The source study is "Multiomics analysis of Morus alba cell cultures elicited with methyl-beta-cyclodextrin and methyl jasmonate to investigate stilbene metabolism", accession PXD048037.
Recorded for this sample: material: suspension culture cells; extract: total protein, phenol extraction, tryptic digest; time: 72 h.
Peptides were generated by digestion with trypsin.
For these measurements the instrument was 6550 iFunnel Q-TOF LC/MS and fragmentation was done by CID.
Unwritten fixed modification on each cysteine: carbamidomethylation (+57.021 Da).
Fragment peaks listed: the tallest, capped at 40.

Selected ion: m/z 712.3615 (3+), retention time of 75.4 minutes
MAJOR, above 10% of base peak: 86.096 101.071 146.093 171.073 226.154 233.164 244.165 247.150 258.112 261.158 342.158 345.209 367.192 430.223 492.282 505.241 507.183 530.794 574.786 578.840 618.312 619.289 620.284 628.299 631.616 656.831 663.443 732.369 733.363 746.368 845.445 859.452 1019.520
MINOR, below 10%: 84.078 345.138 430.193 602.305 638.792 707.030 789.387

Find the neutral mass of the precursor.
Using (m/z − 1.00728) × 3, the mass is 2134.063 Da.

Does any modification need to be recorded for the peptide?
No reportable modification.

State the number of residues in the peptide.
Its length is 19 residues.

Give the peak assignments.
y2 +PK	244.17
y3 +T	345.21
y4 +C	505.24
y5 +N	619.29
y6 +L	732.37
y7 +L	845.45
y9 +SS	1019.52
y10++ +E	574.79
b2 +IF	261.16
b5 +VEE	618.31
b8 +LGA	859.45
y2-H2O	226.15
a2	233.16
int. QES	345.14
Imm-L/I	86.10
Imm-Q	101.07

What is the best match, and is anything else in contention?
IFVEELGAQESSLLNCTPK, probability 99%

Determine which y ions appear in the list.
y2, y3, y4, y5, y6, y7, y9 and y10.

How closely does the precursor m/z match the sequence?
Calculated m/z 712.3612 implies an error of +0.5 ppm.

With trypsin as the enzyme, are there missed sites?
There are none.